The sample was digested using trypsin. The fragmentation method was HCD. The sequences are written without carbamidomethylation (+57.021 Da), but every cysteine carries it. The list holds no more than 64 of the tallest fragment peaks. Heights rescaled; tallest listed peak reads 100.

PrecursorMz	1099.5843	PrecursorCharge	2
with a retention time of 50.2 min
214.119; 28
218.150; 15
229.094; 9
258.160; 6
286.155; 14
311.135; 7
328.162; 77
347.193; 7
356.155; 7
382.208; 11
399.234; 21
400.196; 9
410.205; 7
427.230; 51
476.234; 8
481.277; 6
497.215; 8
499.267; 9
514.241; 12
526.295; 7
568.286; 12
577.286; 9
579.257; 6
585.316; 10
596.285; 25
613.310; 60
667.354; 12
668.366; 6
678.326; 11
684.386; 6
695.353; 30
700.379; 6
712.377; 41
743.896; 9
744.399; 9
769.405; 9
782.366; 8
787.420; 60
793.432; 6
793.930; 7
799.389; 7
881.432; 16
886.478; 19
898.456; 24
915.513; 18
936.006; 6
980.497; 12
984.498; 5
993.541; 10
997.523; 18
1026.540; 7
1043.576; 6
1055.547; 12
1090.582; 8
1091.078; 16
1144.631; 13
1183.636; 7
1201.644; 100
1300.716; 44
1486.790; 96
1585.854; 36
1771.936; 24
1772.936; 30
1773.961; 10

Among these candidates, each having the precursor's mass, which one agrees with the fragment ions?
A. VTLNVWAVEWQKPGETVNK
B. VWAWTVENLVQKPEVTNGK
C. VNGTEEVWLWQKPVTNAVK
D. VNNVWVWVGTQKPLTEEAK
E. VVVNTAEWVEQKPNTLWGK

It's D: VNNVWVWVGTQKPLTEEAK. Match counts for b and y ions: 2 for A, 3 for B, 2 for C, 25 for D and 1 for E.

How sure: 99%
Matched peaks:
y2+: 218.150
y3+: 347.193
y4+: 476.234
y5+: 577.286
y7+: 787.420
y8+: 915.513
y9+: 1043.576
y10+: 1144.631
y11+: 1201.644
y12+: 1300.716
y13+: 1486.790
y13++: 743.896
y14+: 1585.854
y14++: 793.432
y15+: 1771.936
y15++: 886.478
y16++: 936.006
b2+: 214.119
b3+: 328.162
b4+: 427.230
b5+: 613.310
b6+: 712.377
b7+: 898.456
b8+: 997.523
b18++: 1026.540
y7-H2O+: 769.405
y11-H2O+: 1183.636
b3-NH3+: 311.135
b4-NH3+: 410.205
b5-NH3+: 596.285
b6-NH3+: 695.353
b7-NH3+: 881.432
b8-NH3+: 980.497
a4+: 399.234
a5+: 585.316
a6+: 684.386
prec-H2O++: 1090.582
prec-NH3++: 1091.078
int NN: 229.094
int VW-CO: 258.160
int VW: 286.155
int NVW: 400.196
int NVWV: 499.267
int NNVW: 514.241
y13++ isotope: 744.399
y14++ isotope: 793.930
y15+ isotope: 1772.936